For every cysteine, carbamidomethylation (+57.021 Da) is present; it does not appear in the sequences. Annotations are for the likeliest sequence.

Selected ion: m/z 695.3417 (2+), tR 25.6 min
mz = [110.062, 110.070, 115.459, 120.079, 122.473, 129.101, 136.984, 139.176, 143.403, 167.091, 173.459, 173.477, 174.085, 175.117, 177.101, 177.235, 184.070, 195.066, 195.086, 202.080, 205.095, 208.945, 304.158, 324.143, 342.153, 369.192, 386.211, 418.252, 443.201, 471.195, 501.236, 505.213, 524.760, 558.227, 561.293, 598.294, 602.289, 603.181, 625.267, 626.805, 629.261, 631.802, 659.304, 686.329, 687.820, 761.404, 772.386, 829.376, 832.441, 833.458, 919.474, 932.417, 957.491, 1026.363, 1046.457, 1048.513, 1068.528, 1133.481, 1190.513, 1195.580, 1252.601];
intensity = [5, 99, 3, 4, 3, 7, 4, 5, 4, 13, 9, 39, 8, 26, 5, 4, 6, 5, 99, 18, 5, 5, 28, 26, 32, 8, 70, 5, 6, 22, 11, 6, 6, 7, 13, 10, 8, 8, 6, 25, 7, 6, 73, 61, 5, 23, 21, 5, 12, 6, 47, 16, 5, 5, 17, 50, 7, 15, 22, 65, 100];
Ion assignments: 175.117 y1 | 304.158 y2 | 561.293 y4 | 761.404 y6 | 832.441 y7 | 919.474 y8 | 1048.513 y9 | 524.760 y9++ | 1195.580 y10 | 598.294 y10++ | 1252.601 y11 | 626.805 y11++ | 195.086 b2 | 342.153 b3 | 471.195 b4 | 558.227 b5 | 629.261 b6 | 829.376 b8 | 324.143 b3-H2O | 167.091 a2 | 443.201 a4 | 686.329 p-H2O++ | 177.101 internal GF-CO | 205.095 internal GF | 110.070 immonium H | 120.079 immonium F
Likeliest peptide: HGFESASIKEER (prob. 99%)
PTMs: none
Elemental formula: C59H92N18O21
Calculated mass: 1388.6684 Da
Explained intensity: 64%
Cleavages seen: 9 of 11
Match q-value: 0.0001
Measured neutral mass: 1388.669 Da
Another precursor seems to contribute: NSGSNCIGTDPNR/2 at m/z 696.30, with 202.080 b2 | 386.211 y3 | 501.236 y4 | 659.304 y6 | 772.386 y7 | 932.417 y8 | 1046.457 y9 | 1133.481 y10 | 1190.513 y11

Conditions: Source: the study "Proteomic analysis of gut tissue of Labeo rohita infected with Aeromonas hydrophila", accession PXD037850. Taxon: Labeo rohita. Sample details: material: intestine tissue; treatment: vehicle (PBS injection); time: 48 hours post infection. The proteins had been digested by trypsin. MS instrument: Orbitrap Fusion | fragmentation: HCD.